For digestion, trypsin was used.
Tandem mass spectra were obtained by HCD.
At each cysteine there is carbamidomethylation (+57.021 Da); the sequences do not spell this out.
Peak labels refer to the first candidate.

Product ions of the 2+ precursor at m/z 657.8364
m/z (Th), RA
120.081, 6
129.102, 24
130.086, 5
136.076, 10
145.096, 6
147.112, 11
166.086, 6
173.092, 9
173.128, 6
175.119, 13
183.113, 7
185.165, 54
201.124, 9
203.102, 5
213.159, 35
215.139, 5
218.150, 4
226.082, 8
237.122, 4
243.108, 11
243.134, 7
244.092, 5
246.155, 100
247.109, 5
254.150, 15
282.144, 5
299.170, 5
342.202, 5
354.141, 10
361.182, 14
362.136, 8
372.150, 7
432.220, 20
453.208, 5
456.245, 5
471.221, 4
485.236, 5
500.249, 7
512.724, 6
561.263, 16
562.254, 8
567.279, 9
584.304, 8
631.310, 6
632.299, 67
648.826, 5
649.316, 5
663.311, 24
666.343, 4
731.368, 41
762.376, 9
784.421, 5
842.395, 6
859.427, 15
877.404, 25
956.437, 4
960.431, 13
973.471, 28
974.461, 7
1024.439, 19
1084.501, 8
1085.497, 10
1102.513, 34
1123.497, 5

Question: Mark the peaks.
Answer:
y1	175.119
y2	246.155
y3	361.182
y4	432.220
y5	561.263
y6	632.299
y7	731.368
y8	859.427
y9	973.471
y10	1102.513
b2	213.159
b3	342.202
b4	456.245
b5	584.304
y8-NH3	842.395
y9-NH3	956.437
y10-H2O	1084.501
b5-NH3	567.279
b6-NH3	666.343
a2	185.165
precursor-H2O²⁺	648.826
int LE-CO	215.139
int EN-H2O	226.082
int NQ	243.108
int LE	243.134
int EN	244.092
int QVA	299.170
int ENQ-H2O	354.141
int ENQ	372.150
int ENQV	471.221
int LENQ	485.236
y10-H2O isotope	1085.497

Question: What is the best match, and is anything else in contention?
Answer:
1. VLENQVAEAN(deam)AR (almost certain)

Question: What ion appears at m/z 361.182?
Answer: For m/z 361.182, the assignment is y3: the last 3 residues (NAR), charge 1+.

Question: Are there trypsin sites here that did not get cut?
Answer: None present.

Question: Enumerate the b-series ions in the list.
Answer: b2, b3, b4 and b5.

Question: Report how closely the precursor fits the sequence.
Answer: The deviation from the calculated m/z of 657.8360 is +0.5 ppm.